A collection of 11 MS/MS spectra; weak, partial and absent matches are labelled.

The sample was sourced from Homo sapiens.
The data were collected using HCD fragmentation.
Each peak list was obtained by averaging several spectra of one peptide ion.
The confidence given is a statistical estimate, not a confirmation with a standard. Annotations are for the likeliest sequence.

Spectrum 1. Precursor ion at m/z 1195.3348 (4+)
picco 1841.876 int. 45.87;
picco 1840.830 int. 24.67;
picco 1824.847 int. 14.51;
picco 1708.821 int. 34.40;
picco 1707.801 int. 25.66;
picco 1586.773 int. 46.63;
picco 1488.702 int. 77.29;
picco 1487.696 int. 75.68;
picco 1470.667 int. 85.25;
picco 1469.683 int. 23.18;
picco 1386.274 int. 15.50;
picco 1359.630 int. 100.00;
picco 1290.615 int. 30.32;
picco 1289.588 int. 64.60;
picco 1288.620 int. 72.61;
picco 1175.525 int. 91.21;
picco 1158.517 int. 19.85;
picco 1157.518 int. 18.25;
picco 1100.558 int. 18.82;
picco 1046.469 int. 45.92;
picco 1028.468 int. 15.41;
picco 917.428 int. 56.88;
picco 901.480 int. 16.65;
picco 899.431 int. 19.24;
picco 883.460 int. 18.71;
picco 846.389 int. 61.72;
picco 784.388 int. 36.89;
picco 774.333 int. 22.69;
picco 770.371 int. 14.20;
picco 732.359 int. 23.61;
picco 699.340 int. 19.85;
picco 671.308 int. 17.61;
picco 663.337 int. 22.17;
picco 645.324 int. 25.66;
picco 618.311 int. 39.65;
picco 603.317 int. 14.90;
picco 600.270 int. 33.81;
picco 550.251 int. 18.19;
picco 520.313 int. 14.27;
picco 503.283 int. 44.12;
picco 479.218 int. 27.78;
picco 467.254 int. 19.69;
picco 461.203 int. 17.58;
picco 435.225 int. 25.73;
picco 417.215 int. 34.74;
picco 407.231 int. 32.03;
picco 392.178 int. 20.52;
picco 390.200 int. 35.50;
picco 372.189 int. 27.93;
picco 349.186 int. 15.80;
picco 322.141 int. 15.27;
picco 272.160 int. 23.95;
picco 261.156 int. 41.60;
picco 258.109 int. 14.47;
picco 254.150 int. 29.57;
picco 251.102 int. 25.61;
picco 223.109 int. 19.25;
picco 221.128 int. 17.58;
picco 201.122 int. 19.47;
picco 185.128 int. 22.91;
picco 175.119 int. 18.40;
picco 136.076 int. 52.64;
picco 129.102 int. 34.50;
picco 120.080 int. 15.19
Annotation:
| m/z | ion |
|---|---|
| 129.102 | y1-H2O |
| 136.076 | immonium Y |
| 185.128 | int(LA) |
| 223.109 | int(SY-CO) |
| 251.102 | int(SY) |
| 254.150 | int(LAS-H2O) |
| 258.109 | int(QE) |
| 261.156 | y2 |
| 272.160 | int(LAS) |
| 322.141 | int(ASY) |
| 372.189 | y3-H2O |
| 390.200 | y3 |
| 392.178 | int(YLD) |
| 435.225 | int(LASY) |
| 479.218 | int(SYLD) |
| 503.283 | y4 |
| 618.311 | y5 |
| 671.308 | y12-H2O++ |
| 732.359 | y6 |
| 846.389 | y7 |
| 899.431 | y8-H2O |
| 917.428 | y8 |
| 1028.468 | y9-H2O |
| 1046.469 | y9 |
| 1157.518 | y10-H2O |
| 1158.517 | y10-NH3 |
| 1175.525 | y10 |
| 1288.620 | y11 |
| 1359.630 | y12 |
| 1469.683 | y13-H2O |
| 1470.667 | y13-NH3 |
| 1487.696 | y13 |
| 1488.702 | y26++ |
| 1586.773 | y14 |
Peptide call: GGAGGGDGGILTANEKSTMQELNSRLASYLDKVQALEEANNDLENK
Confidence: strong, 90%
Mods: none; Formula: C198H325N59O76S; From protein: Keratin, type I cytoskeletal 9 (KRT9, P35527)

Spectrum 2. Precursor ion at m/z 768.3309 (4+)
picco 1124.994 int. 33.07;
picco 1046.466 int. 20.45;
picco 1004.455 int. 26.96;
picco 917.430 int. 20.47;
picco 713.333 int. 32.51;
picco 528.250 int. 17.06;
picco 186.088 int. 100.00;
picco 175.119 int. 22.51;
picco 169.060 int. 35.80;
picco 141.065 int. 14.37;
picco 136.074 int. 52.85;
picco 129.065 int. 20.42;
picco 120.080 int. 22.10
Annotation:
| m/z | ion |
|---|---|
| 120.080 | immonium F |
| 129.065 | int(AG) |
| 136.074 | immonium Y |
| 169.060 | b2-NH3 |
| 175.119 | y1 |
| 186.088 | b2 |
| 528.250 | y4 |
| 713.333 | y6 |
| 917.430 | y8 |
| 1004.455 | y9 |
| 1124.994 | y23++ |
Peptide call: GQYGSGSGQSAGFGQHGSGSGQSSGFGQHESR
Confidence: weak, 60%
Could also be: something else (weak, 40%)

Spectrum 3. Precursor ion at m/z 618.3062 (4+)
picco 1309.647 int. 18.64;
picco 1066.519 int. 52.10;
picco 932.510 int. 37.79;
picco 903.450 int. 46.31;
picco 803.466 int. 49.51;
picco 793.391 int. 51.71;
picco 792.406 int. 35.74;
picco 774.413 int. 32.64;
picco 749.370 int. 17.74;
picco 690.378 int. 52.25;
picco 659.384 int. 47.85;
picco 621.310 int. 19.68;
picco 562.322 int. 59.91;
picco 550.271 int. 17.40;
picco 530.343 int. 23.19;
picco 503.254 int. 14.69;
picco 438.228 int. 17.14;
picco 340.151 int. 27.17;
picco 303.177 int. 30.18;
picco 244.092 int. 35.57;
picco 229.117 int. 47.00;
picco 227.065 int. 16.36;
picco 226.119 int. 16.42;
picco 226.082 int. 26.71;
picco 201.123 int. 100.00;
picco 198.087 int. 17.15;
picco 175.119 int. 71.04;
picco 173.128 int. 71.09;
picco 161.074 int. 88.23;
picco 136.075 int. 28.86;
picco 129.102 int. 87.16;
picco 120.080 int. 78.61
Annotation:
| m/z | ion |
|---|---|
| 120.080 | immonium F |
| 136.075 | immonium Y |
| 175.119 | y1 |
| 530.343 | y4 |
| 659.384 | y5 |
| 774.413 | y6 |
| 792.406 | y12++ |
| 903.450 | y7 |
| 1066.519 | y8 |
Peptide call: NMQGLVEDFKNKYEDEINKR
Confidence: strong, 90%
Mods: none; Formula: C106H168N30O36S; From protein: Keratin, type II cytoskeletal 8 (KRT8, P05787)

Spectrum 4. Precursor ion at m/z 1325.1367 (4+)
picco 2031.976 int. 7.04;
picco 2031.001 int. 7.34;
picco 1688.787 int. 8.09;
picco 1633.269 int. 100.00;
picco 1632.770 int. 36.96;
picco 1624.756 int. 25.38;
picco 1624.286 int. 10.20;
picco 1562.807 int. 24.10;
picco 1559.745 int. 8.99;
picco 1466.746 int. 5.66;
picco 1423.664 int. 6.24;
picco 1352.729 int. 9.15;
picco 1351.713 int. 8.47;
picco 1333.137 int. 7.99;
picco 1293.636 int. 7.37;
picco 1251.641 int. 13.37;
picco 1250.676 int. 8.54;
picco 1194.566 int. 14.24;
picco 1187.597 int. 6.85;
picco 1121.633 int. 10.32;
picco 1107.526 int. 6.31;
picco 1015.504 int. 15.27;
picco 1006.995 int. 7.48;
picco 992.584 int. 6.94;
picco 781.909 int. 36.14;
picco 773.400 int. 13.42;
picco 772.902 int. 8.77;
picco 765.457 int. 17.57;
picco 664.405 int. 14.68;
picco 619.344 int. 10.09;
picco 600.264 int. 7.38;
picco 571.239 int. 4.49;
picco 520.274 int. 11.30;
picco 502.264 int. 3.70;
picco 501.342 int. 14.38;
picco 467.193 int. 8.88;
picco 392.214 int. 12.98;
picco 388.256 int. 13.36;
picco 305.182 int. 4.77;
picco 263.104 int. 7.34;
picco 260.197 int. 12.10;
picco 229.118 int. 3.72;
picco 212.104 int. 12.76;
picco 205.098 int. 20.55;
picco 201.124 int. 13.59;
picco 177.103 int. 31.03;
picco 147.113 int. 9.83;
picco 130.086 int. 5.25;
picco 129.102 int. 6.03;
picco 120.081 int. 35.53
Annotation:
| m/z | ion |
|---|---|
| 129.102 | y1-H2O |
| 130.086 | y1-NH3 |
| 147.113 | y1 |
| 201.124 | y2-NH3 |
| 305.182 | y3 |
| 392.214 | y4 |
| 502.264 | y5-H2O |
| 520.274 | y5 |
| 619.344 | y6 |
| 1006.995 | y19-H2O++ |
| 1107.526 | y11 |
| 1187.597 | b19-NH3++ |
| 1194.566 | y12 |
| 1293.636 | y13 |
| 1333.137 | y24++ |
| 1559.745 | y15 |
| 1624.286 | y29-NH3++ |
| 1632.770 | y29++ |
| 1633.269 | y29++ iso1 |
| 1688.787 | y16 |
| 2031.001 | y19 |
| 2031.976 | y19 iso1 |
Peptide call: NDM(ox)RQEYEQLIAKNRKDIENQYETQITQIEHEVSSSGQEVQSSAK
Confidence: strong, 90%
Mods: oxidation on M3; Formula: C220H354N66O84S; From protein: Keratin, type I cytoskeletal 9 (KRT9, P35527)

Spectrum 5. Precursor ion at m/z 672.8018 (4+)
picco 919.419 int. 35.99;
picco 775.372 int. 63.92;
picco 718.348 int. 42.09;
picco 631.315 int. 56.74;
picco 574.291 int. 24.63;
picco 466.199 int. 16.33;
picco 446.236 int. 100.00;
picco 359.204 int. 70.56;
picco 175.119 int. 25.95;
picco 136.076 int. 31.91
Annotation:
| m/z | ion |
|---|---|
| 136.076 | immonium Y |
| 175.119 | y1 |
| 359.204 | y3 |
| 446.236 | y4 |
| 574.291 | y5 |
| 631.315 | y6 |
| 718.348 | y7 |
| 775.372 | y8 |
| 919.419 | y10 |
Peptide call: HGQHGSGSSQSSRYGQQGSGSGQSPSR
Confidence: strong, 90%
Mods: none; Formula: C104H162N42O43; From protein: Hornerin (HRNR, Q86YZ3)

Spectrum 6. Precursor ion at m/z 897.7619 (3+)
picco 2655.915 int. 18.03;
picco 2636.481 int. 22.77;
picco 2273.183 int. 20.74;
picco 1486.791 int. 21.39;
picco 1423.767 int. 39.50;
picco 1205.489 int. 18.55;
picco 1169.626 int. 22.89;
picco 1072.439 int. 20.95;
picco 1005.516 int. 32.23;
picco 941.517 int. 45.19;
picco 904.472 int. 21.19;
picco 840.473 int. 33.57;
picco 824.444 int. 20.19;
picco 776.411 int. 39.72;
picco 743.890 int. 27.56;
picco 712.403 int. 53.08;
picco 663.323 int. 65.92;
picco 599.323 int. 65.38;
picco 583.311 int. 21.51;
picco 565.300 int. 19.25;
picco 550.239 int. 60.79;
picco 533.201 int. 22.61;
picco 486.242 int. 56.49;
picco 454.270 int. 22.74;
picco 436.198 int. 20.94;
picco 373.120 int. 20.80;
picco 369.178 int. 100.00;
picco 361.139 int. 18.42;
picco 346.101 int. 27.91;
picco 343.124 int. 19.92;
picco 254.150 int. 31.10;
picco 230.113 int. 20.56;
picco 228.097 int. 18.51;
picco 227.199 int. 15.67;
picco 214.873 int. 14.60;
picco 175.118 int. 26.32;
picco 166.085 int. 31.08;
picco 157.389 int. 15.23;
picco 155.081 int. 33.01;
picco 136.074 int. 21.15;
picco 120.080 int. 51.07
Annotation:
| m/z | ion |
|---|---|
| 175.118 | y1 |
| 228.097 | b3-H2O |
| 254.150 | int(PGV) |
| 343.124 | b4-H2O |
| 361.139 | b4 |
| 369.178 | int(PGVD) |
| 436.198 | y3 |
| 486.242 | y4-CH4SO |
| 533.201 | y4-NH3 |
| 550.239 | y4 |
| 583.311 | int(PGVDLT) |
| 599.323 | y5-CH4SO |
| 663.323 | y5 |
| 712.403 | y6-CH4SO |
| 743.890 | y13++ |
| 776.411 | y6 |
| 840.473 | y7-CH4SO |
| 904.472 | y7 |
| 941.517 | y8-CH4SO |
| 1005.516 | y8 |
| 1169.626 | y10-CH4SO |
| 1205.489 | b12 |
| 1486.791 | y13 |
Peptide call: STGDVNVEM(ox)NAAPGVDLTQLLNNM(ox)R
Confidence: strong, 90%
Mods: oxidation on M9 and oxidation on M24; Formula: C109H183N33O42S2; From protein: Keratin, type I cytoskeletal 10 (KRT10, P13645)

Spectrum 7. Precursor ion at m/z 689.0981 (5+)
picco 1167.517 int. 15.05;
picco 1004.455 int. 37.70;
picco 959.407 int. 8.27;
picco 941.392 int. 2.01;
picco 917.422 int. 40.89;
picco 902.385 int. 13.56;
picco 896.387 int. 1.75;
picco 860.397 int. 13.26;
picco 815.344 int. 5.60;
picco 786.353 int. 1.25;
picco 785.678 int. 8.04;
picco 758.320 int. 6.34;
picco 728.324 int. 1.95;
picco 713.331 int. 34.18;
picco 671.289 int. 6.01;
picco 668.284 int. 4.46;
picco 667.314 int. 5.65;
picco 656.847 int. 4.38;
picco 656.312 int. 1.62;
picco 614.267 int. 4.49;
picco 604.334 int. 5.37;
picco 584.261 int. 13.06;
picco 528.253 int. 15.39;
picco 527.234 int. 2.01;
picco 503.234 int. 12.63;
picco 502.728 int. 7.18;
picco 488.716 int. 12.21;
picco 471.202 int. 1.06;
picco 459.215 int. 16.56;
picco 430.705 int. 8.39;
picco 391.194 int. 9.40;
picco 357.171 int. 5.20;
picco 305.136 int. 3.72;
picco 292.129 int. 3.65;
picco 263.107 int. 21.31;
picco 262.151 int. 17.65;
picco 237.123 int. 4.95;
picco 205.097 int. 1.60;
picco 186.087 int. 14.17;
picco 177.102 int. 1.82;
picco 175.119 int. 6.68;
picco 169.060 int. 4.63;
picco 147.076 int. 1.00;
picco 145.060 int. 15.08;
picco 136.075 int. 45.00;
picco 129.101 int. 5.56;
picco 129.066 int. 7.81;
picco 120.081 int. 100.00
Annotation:
| m/z | ion |
|---|---|
| 120.081 | immonium F |
| 136.075 | immonium Y |
| 145.060 | b2 |
| 175.119 | y1 |
| 177.102 | int(GF-CO) |
| 186.087 | int(GQ) |
| 205.097 | int(GF) |
| 262.151 | y2 |
| 292.129 | b3 |
| 357.171 | y6++ |
| 391.194 | y3 |
| 430.705 | y7++ |
| 459.215 | y8++ |
| 471.202 | b11-H2O++ |
| 502.728 | y9++ |
| 528.253 | y4 |
| 584.261 | y10++ |
| 614.267 | b6 |
| 656.312 | y5 |
| 668.284 | b22+++ |
| 671.289 | b7 |
| 713.331 | y6 |
| 758.320 | b8 |
| 785.678 | y23+++ |
| 815.344 | b9 |
| 860.397 | y7 |
| 896.387 | y17++ |
| 902.385 | b10 |
| 917.422 | y8 |
| 941.392 | b11-H2O |
| 959.407 | b11 |
| 1004.455 | y9 |
| 1167.517 | y10 |
Peptide call: SGFGQHGSGSGQSSGFGQHGTGSGQYSGFGQHESR
Confidence: very strong, 99%
Mods: none; Formula: C142H201N49O53; From protein: Filaggrin-2 (FLG2, Q5D862)

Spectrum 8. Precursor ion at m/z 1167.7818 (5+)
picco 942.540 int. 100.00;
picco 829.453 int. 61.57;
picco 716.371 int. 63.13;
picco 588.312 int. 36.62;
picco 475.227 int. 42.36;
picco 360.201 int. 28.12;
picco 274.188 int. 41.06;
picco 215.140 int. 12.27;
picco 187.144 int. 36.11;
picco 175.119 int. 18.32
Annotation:
| m/z | ion |
|---|---|
| 175.119 | y1 |
| 187.144 | int(TI-CO) |
| 215.140 | int(TI) |
| 360.201 | y3 |
| 475.227 | y4 |
| 588.312 | y5 |
| 716.371 | y6 |
| 829.453 | y7 |
| 942.540 | y8 |
Peptide call: EWYEKHGNSHQGEPRDYSKYYKTIDDLKNQILNLTTDNANILLQIDNAR
Confidence: weak, 60%
Could also be: something else (weak, 40%)

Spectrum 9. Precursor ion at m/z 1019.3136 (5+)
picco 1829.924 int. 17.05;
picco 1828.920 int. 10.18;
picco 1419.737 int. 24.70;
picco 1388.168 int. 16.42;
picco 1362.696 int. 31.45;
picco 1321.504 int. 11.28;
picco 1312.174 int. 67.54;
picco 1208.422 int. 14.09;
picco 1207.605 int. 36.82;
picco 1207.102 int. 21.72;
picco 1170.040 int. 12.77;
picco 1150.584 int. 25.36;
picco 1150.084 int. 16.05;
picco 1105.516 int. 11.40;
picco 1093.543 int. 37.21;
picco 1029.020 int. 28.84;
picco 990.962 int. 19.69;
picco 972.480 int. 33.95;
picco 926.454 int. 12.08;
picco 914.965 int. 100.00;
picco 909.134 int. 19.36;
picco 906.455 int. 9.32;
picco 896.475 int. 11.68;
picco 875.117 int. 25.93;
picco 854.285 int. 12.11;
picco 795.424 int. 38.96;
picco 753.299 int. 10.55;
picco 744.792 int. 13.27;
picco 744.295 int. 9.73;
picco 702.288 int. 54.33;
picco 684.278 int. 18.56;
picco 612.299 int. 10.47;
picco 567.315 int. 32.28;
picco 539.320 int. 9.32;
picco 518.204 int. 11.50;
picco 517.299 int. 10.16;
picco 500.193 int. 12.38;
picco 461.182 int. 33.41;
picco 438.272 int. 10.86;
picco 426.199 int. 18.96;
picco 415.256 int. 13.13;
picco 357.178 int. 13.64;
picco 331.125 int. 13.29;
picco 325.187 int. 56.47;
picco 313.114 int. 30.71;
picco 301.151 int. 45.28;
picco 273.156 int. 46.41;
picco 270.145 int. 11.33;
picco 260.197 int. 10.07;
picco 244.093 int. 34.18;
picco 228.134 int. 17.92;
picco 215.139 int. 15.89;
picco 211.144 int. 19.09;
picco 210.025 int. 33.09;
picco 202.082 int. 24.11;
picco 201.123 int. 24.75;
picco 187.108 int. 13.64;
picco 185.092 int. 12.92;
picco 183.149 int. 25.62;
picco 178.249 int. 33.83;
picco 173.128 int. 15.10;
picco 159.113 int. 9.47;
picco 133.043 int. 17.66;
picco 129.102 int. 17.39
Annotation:
| m/z | ion |
|---|---|
| 129.102 | y1-H2O |
| 133.043 | immonium C(cam) |
| 202.082 | int(SGG) |
| 260.197 | y2 |
| 301.151 | int(SVN) |
| 313.114 | int(NES-H2O) |
| 325.187 | int(PLN) |
| 331.125 | int(NES) |
| 357.178 | int(NLE) |
| 415.256 | int(ITTV) |
| 438.272 | int(PLNL) |
| 517.299 | y4 |
| 567.315 | int(PLNLE) |
| 875.117 | y22+++ |
| 906.455 | y15-NH3++ |
| 914.965 | y15++ |
| 972.480 | y16++ |
| 1029.020 | y17++ |
| 1093.543 | y18++ |
| 1150.084 | y19++ |
| 1150.584 | y19++ iso1 |
| 1207.102 | y20++ |
| 1207.605 | y20++ iso1 |
| 1312.174 | y22++ |
| 1362.696 | y23++ |
| 1828.920 | y15 |
| 1829.924 | y15 iso1 |
Peptide call: RSGGVC(cam)GPSPPC(cam)ITTVSVNESLLTPLNLEIDPNAQC(cam)VKQEEKEQIK
Confidence: weak, 60%
Could also be: something else (weak, 40%)

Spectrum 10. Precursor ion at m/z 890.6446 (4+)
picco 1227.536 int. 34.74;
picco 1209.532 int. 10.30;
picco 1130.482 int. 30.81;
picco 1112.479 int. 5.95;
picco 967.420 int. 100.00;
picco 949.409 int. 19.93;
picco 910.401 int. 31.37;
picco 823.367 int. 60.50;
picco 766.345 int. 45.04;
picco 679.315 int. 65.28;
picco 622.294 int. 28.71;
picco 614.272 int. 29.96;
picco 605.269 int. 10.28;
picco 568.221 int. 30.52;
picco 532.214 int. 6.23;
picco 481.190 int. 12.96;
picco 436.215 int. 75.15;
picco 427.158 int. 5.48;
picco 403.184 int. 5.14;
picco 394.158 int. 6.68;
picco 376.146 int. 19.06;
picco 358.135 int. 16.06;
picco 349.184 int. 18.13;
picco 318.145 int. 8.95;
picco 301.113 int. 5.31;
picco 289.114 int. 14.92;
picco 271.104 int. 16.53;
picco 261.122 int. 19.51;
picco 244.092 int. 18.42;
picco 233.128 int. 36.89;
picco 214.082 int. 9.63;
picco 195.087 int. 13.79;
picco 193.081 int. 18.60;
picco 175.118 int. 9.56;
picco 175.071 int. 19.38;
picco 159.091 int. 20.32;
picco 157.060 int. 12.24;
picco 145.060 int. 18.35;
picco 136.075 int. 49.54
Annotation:
| m/z | ion |
|---|---|
| 136.075 | immonium Y |
| 145.060 | b2 |
| 157.060 | int(SS-H2O) |
| 159.091 | immonium W |
| 175.071 | int(SS) |
| 175.118 | y1 |
| 195.087 | int(HG) |
| 214.082 | b3-H2O |
| 261.122 | a4 |
| 271.104 | b4-H2O |
| 289.114 | b4 |
| 318.145 | int(YGP) |
| 349.184 | y3 |
| 403.184 | y8-H2O++ |
| 436.215 | y4 |
| 605.269 | y5-NH3 |
| 614.272 | y12++ |
| 622.294 | y5 |
| 679.315 | y6 |
| 766.345 | y7 |
| 823.367 | y8 |
| 910.401 | y9 |
| 949.409 | y10-H2O |
| 967.420 | y10 |
| 1112.479 | y11-H2O |
| 1130.482 | y11 |
| 1209.532 | y12-H2O |
| 1227.536 | y12 |
Peptide call: SGSGQSPSPSRGRHGSGSGQSSSYGPYGSGSGWSSSR
Confidence: strong, 90%
Mods: none; Formula: C143H215N51O57; From protein: Hornerin (HRNR, Q86YZ3)

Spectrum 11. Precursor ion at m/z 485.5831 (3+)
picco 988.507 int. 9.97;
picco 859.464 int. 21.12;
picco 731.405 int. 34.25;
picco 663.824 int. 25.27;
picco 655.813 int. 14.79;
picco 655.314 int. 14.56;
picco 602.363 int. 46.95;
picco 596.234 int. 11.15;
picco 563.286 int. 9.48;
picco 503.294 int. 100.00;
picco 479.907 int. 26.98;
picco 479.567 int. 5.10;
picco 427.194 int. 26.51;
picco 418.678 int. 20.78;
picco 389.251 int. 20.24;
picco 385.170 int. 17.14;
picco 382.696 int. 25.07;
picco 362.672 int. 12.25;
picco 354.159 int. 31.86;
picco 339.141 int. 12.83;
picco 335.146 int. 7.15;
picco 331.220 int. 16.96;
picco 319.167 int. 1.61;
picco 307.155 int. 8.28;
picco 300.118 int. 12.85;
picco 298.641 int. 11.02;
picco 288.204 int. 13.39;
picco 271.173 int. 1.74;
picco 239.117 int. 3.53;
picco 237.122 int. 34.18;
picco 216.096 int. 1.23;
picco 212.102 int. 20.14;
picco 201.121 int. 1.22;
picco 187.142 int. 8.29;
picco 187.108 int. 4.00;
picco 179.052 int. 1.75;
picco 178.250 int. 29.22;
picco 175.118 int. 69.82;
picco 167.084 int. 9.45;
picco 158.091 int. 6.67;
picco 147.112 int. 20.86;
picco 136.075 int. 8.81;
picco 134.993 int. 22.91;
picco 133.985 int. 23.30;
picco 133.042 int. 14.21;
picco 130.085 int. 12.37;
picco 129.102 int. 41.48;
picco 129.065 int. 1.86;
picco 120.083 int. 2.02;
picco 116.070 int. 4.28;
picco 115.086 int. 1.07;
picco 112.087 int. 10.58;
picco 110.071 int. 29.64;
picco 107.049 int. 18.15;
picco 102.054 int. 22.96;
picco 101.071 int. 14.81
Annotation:
| m/z | ion |
|---|---|
| 101.071 | immonium Q |
| 102.054 | immonium E |
| 110.071 | immonium H |
| 112.087 | immonium R-NH3 |
| 158.091 | y1-NH3 |
| 175.118 | y1 |
| 216.096 | int(NT) |
| 288.204 | y2 |
| 298.641 | b5++ |
| 339.141 | int(SNH) |
| 354.159 | b6-NH3++ |
| 362.672 | b6++ |
| 389.251 | y3 |
| 418.678 | b7-NH3++ |
| 427.194 | b7++ |
| 479.907 | p-NH3+++ |
| 503.294 | y4 |
| 563.286 | y9++ |
| 602.363 | y5 |
| 655.314 | y11-NH3++ |
| 655.813 | y11-NH3++ iso1 |
| 663.824 | y11++ |
| 731.405 | y6 |
| 859.464 | y7 |
| 988.507 | y8 |
Peptide call: KSNHEQEVNTLR
Confidence: very strong, 99%
Mods: none; Formula: C59H99N21O22; From protein: Keratin, type I cuticular Ha1 (KRT31, Q15323)